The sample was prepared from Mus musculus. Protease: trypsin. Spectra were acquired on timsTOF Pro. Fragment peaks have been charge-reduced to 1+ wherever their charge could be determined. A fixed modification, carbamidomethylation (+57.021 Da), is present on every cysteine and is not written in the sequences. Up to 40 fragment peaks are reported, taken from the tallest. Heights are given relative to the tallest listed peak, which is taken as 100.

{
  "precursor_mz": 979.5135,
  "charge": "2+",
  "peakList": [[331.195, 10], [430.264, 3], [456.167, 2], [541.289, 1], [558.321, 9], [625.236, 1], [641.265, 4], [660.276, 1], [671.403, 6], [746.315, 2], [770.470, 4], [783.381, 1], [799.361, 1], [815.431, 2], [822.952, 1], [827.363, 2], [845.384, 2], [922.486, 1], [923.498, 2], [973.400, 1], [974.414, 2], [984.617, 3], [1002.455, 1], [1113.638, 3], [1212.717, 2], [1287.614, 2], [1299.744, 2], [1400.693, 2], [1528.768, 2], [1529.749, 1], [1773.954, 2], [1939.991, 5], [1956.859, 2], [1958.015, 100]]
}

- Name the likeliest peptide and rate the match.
  NAEGTWSVEK[+86.0368]VIQVPSK (90%)

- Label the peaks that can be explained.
  331.20 → y3
430.26 → y4
456.17 → b5-NH3
541.29 → y5-NH3
558.32 → y5
641.27 → b6-H2O
671.40 → y6
746.32 → b7
770.47 → y7
827.36 → b8-H2O
845.38 → b8
922.49 → y16(2+)
974.41 → b9
984.62 → y8
1113.64 → y9
1212.72 → y10
1287.61 → b11
1299.74 → y11
1400.69 → b12
1528.77 → b13
1958.02 → precursor

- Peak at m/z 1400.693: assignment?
  The annotation at m/z 1400.693 is b12, which stands for the first 12 residues (NAEGTWSVEKVI), charge 1+.

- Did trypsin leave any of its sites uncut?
  None.

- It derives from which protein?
  Methanethiol oxidase (Selenbp1, P17563), residues 280 to 296.

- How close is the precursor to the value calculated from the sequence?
  m/z calculated: 979.5151. Resulting error: -1.6 ppm.